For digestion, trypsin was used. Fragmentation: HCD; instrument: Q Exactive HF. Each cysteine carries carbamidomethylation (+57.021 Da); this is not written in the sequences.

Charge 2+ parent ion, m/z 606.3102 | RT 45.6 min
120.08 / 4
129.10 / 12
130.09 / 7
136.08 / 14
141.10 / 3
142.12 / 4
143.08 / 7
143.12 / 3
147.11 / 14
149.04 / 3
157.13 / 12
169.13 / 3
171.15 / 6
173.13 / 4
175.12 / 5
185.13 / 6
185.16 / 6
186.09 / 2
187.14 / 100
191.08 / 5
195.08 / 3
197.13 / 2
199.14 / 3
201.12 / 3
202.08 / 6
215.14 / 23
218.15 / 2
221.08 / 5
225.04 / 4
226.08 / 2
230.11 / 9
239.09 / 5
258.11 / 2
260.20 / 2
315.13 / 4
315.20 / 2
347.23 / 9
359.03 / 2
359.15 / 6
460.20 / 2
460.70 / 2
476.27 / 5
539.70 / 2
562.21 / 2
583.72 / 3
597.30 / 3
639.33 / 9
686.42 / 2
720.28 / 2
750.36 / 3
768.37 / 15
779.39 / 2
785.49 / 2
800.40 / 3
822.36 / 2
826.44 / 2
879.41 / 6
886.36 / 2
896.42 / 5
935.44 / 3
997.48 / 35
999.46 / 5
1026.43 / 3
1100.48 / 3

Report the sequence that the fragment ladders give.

The precursor has m/z 606.3102 and charge 2+, which gives a neutral mass of 1210.606 Da.

y-ion ladder, read starting at the C-terminus, from H2O plus a proton (19.018):
y1 147.11: +128.09 = K
y2 260.20: +113.09 = L/I
y3 347.23: +87.03 = S
y4 476.27: +129.04 = E
y5 639.33: +163.06 = Y
y6 768.37: +129.04 = E
y7 896.42: +128.05 = Q
y8 997.48: +101.06 = T
Between the last y ion and the whole peptide (MH+): 214.13 = possibly L/I + T

Together the steps give <gap 214.13>TQEYESLK, with each open stretch written as its mass. Each L may be isoleucine.

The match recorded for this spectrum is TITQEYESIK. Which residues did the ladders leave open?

214.13 Da is TI, whose residues add up to 214.132.
Whole peptide: calculated 1210.608 Da, measured 1210.606.

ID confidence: 99%
Fragment annotation: 187.14 (a2) | 997.48 (y8) | 215.14 (b2) | 768.37 (y6) | 147.11 (y1) | 136.08 (imm(Y)) | 129.10 (y1-H2O) | 639.33 (y5) | 230.11 (TQ internal) | 347.23 (y3) | 130.09 (y1-NH3) | 879.41 (y7-NH3) | 359.15 (TQE internal) | 896.42 (y7) | 476.27 (y4) | 173.13 (SI-CO internal) | 201.12 (SI internal) | 750.36 (y6-H2O) | 597.30 (p-H2O++) | 260.20 (y2) | 258.11 (QE internal) | 197.13 (b2-H2O)